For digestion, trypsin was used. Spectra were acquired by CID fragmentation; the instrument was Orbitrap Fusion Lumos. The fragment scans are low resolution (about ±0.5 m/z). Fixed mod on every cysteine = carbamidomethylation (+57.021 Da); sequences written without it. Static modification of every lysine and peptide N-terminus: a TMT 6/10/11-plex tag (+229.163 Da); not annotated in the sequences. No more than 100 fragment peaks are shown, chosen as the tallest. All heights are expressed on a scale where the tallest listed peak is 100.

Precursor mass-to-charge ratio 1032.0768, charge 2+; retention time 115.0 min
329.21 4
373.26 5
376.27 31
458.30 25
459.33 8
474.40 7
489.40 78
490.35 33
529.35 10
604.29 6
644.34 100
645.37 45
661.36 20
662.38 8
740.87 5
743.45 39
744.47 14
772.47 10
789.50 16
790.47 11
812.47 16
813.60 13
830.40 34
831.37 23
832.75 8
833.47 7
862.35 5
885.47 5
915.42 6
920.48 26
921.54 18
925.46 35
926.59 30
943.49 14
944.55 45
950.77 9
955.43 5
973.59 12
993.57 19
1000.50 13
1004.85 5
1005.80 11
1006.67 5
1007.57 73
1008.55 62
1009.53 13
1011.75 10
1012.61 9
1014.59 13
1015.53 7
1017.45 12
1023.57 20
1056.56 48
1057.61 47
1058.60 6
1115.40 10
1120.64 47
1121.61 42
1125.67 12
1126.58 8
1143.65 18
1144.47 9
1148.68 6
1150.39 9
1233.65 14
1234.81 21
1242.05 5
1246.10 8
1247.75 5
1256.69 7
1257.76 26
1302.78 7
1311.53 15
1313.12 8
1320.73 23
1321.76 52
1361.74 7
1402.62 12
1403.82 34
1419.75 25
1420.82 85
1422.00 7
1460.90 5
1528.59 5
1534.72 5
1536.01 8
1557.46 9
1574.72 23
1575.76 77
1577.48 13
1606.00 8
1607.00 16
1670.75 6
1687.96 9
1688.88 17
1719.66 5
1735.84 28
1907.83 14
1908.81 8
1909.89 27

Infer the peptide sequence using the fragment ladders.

Precursor at m/z 1032.0768 and 2+, hence neutral mass 2062.139 Da.

y series | from C-terminus | start H2O + H+ (19.018):
y1 376.27: +357.25 = K(+229.16)
y2 489.40: +113.13 = L/I
y3 604.29: +114.89 = D
y4 661.36: +57.07 = G
y5 789.50: +128.14 = Q
y6 920.48: +130.98 = M
y7 1007.57: +87.09 = S
y8 1120.64: +113.07 = L/I
y9 1233.65: +113.01 = L/I
y10 1320.73: +87.08 = S
y11 1419.75: +99.02 = V
y12 1534.72: +114.97 = D
y13 1606.00: +71.28 = A
Gap between the last y ion and the whole peptide (MH+): 457.15 = a gap that could be D + L/I, or E + V, or M + P, or N + N, after taking off the terminal +229.16

Starting from a proton (1.007), the b series reads from the N-terminus:
b1 329.21: +328.20 = V with the terminal +229.16
b2 458.30: +129.09 = E
b3 529.35: +71.05 = A
b4 644.34: +114.99 = D
b5 743.45: +99.11 = V
b6 830.40: +86.95 = S
b7 943.49: +113.09 = L/I
b8 1056.56: +113.07 = L/I
b9 1143.65: +87.09 = S
b? 1574.72: +431.07 = unidentified residues
b? 1687.96: +113.24 = L/I
MH+ - H2O - last b ion: 357.18 = K(+229.16)

Assigned peptide VEADVSLLSMQGDLK, theoretical mass 2062.139 Da. Caveat: nothing in these steps tells L from I.

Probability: 0.99
Ion assignments: b1 = 329.21 | y1 = 376.27 | b2 = 458.30 | b2 iso1 = 459.33 | y2 = 489.40 | y2 iso1 = 490.35 | b3 = 529.35 | y3 = 604.29 | b4 = 644.34 | b4 iso1 = 645.37 | y4 = 661.36 | y4 iso1 = 662.38 | b5 = 743.45 | b5 iso1 = 744.47 | y5-NH3 = 772.47 | y5 = 789.50 | b6-H2O = 812.47 | b6 = 830.40 | b6 iso1 = 831.37 | y6 = 920.48 | y6 iso1 = 921.54 | b7-H2O = 925.46 | b7 = 943.49 | y7 = 1007.57 | b8 = 1056.56 | y8 = 1120.64 | y8 iso1 = 1121.61 | b9-H2O = 1125.67 | b9-H2O iso1 = 1126.58 | b9 = 1143.65 | b9 iso1 = 1144.47 | y9 = 1233.65 | b10-H2O = 1256.69 | y10-H2O = 1302.78 | y10 = 1320.73 | y11 = 1419.75 | y12 = 1534.72 | b13 = 1574.72 | y13 = 1606.00 | b14-NH3 = 1670.75 | b14 = 1687.96